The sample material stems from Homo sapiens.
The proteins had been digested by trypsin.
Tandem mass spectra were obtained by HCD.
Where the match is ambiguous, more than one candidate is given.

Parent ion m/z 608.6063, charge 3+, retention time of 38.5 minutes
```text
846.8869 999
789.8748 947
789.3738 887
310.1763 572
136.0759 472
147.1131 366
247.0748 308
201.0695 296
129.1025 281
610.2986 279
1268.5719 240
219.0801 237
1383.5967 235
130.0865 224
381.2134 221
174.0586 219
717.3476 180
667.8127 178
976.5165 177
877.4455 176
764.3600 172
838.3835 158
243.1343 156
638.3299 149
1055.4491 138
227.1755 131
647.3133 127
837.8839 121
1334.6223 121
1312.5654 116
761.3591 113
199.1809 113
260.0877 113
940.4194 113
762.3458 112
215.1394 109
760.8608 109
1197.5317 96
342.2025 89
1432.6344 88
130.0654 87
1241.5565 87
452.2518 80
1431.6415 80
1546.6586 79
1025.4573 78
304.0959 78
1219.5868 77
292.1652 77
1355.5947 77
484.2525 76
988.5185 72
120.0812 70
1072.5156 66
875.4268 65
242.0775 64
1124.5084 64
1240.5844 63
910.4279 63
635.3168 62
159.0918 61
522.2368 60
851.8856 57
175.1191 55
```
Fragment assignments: 147.1131 y1, 310.1763 y2, 381.2134 y3, 452.2518 y4, 638.3299 y5, 1072.5156 y8, 1219.5868 y9, 610.2986 y9^2+, 1334.6223 y10, 667.8127 y10^2+, 717.3476 y11^2+, 760.8608 y12^2+, 789.3738 y13^2+, 846.8869 y14^2+, 247.0748 b2, 304.0959 b3, 129.1025 y1-H2O, 130.0865 y1-NH3, 292.1652 y2-H2O, 837.8839 y14-H2O^2+, 219.0801 a2, 242.0775 int(DGS-H2O), 260.0877 int(DGS), 120.0812 imm(F), 136.0759 imm(Y), 159.0918 imm(W), 761.3591 y12^2+ isotope, 789.8748 y13^2+ isotope, 838.3835 y14-H2O^2+ isotope
Possible peptides: {"MDGSVDFYRDWAAYK": "99%"}
Mods: none; Molecular formula: C83H114N20O25S; Monoisotopic mass: 1822.7985 Da; Bonds covered: 12 of 14; From protein: Ficolin-1 (FCN1, O00602); Residues: 162-176; Protein's organism: Homo sapiens